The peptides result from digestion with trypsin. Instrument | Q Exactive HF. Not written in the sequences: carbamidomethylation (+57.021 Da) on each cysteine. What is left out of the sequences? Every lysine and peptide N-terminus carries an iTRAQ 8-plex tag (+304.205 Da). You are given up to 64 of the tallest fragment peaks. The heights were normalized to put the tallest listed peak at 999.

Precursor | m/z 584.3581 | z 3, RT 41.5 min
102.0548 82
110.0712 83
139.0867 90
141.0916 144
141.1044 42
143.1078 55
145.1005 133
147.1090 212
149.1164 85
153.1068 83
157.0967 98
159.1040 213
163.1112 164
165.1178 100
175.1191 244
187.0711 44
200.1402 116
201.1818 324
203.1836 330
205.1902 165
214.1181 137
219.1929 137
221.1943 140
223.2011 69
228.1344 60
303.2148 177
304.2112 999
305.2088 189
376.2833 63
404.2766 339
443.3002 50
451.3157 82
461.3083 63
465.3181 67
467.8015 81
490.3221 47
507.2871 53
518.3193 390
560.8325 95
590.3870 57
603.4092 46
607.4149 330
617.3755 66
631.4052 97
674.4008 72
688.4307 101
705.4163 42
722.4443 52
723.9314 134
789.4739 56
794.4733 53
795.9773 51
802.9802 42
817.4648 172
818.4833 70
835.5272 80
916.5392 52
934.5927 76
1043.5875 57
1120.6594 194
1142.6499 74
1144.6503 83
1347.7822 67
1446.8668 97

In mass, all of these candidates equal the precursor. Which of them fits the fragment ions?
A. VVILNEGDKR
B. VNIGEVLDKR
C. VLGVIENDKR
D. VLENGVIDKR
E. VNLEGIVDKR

B - VNIGEVLDKR. Matched b and y ion counts: 8 for A, 19 for B, 8 for C, 13 for D and 16 for E.

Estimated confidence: firm, 99%
Annotated peaks:
y2^2: 304.21
b2: 518.32
b1: 404.28
y2: 607.41
y1: 175.12
y7: 1120.66
intact tag: 305.21
b5: 817.46
NI-28 internal: 200.14
b4: 688.43
b3: 631.41
y7^2: 560.83
b8: 1144.65
Imm-E: 102.05
y5^2: 467.80
y4: 835.53
y5: 934.59
y9^2: 674.40
y9: 1347.78
y8^2: 617.38
a1: 376.28
NI internal: 228.13
y2-17: 590.39
a5: 789.47
y3: 722.44
b6: 916.54
a2: 490.32
a3: 603.41
GE internal: 187.07
y3-17: 705.42